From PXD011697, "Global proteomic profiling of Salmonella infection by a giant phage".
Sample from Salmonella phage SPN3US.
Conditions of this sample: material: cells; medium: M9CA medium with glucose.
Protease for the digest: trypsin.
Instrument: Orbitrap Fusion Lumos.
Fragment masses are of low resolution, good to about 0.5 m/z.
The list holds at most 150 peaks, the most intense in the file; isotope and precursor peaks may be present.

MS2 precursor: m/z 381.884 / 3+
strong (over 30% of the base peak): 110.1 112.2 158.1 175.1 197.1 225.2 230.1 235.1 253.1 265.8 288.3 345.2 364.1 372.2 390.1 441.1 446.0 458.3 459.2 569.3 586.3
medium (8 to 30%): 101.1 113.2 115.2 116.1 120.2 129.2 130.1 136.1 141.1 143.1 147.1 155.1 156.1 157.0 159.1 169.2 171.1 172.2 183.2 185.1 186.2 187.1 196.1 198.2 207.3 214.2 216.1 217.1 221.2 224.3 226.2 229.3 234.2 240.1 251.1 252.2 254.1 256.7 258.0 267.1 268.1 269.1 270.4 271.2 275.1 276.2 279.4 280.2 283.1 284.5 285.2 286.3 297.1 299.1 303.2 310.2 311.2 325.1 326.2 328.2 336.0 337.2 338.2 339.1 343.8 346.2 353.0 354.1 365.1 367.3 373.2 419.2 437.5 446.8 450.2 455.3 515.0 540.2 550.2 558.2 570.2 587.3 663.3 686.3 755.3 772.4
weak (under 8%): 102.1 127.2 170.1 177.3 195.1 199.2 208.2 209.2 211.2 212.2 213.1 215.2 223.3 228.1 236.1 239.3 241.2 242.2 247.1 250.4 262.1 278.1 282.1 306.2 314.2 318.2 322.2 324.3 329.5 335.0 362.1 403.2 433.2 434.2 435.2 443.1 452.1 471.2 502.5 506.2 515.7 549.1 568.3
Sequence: PHHSVQIGIR (0.99)
PTMs: none
Chemical formula: C50H82N18O13
Observed mass: 1142.630 Da
What each peak is: H immonium = 110.1, y1 = 175.1, b2-H2O = 217.1, b4 2+ or y4 2+ = 230.1, b2 = 235.1, y2 = 288.3, y3 = 345.2, b3-H2O = 354.1, b3 = 372.2, b3 13C = 373.2, y8 2+ = 455.3, y4 = 458.3, b5 = 558.2, y5 = 586.3, y5 13C = 587.3, b6 = 686.3, y7 = 772.4